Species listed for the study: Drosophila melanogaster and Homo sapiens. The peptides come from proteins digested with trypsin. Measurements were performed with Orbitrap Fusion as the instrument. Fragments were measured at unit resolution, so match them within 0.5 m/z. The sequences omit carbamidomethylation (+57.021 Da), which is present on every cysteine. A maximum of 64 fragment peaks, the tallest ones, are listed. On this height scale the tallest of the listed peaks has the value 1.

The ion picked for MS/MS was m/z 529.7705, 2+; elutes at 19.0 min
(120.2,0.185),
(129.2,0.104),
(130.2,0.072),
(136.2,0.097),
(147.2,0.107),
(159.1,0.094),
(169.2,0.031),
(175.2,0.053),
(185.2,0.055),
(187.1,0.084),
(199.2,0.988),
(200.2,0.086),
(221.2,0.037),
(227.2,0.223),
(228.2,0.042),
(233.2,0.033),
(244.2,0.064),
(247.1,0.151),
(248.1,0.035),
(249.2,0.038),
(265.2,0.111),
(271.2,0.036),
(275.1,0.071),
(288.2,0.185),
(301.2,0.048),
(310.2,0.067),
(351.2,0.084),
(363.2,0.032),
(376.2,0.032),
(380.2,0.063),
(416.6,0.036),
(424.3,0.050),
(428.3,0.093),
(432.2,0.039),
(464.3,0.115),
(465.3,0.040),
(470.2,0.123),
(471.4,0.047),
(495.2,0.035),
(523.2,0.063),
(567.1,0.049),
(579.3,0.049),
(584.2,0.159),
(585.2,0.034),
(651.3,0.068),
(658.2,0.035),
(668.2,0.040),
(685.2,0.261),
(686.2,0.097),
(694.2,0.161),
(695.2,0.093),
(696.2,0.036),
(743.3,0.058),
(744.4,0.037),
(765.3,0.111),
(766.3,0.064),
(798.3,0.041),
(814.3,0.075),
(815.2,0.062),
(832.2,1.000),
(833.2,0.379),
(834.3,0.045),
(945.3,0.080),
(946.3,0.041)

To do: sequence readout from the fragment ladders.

Since the precursor at m/z 529.7705 has charge 2+, its neutral mass is 1057.526 Da.

y ladder, read from the C-terminal end, beginning with water plus a proton (19.018):
y1 147.2: +128.2 = K/Q
y2 310.2: +163.0 = Y
y3 470.2: +160.0 = C(+57.02)
y4 584.2: +114.0 = N
y5 685.2: +101.0 = T
y6 832.2: +147.0 = F
y7 945.3: +113.1 = L/I
Remaining mass between the last y ion and MH+: 113.2 = L/I

The match is the peptide LIFTNCYK. Its calculated mass is 1057.527 Da. The masses do not tell L from I or K from Q, so that choice is not read from the ladders.

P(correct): 0.99
Fragment annotation: 832.2 (y6+), 199.2 (a2+), 833.2 (y6+ 13C), 685.2 (y5+), 227.2 (b2+), 120.2 (immonium F), 584.2 (y4+), 470.2 (y3+), 464.3 (y7-H2O++), 147.2 (y1+), 129.2 (y1-H2O+), 136.2 (immonium Y), 686.2 (y5+ 13C), 945.3 (y7+), 814.3 (y6-H2O+), 310.2 (y2+), 567.1 (y4-NH3+), 471.4 (y3+ 13C), 946.3 (y7+ 13C), 668.2 (y5-NH3+), 585.2 (y4+ 13C)